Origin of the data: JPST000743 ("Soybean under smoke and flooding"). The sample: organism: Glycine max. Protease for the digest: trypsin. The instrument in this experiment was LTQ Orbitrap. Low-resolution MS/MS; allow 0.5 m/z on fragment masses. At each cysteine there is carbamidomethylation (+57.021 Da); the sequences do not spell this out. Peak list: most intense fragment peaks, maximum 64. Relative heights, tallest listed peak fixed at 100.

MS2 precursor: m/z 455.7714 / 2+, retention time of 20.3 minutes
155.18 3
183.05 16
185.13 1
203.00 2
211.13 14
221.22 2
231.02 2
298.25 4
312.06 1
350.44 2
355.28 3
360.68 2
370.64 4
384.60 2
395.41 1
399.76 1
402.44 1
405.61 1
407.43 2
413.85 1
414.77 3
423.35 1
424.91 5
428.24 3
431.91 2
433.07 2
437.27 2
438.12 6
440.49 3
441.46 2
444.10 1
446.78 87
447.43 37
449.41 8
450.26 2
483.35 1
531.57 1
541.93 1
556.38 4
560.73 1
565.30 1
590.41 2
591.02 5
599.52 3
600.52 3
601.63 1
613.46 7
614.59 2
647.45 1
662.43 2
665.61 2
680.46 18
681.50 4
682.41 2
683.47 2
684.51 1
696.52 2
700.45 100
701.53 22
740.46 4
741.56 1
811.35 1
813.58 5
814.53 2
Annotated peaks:
183.05: a2
211.13: b2
298.25: b3
355.28: b4
446.78: prec-18^2
556.38: y5
613.46: y6
614.59: y6+i
700.45: y7
701.53: y7+i
813.58: y8
814.53: y8+i
Candidates:
* PLSGPVNVK (confidence 0.99)
PTMs: none | Calculated mass: 909.5284 Da | Bond coverage: 4 of 8 | Measured neutral mass: 909.528 Da | Order not fixed by the main ion series: P5-K9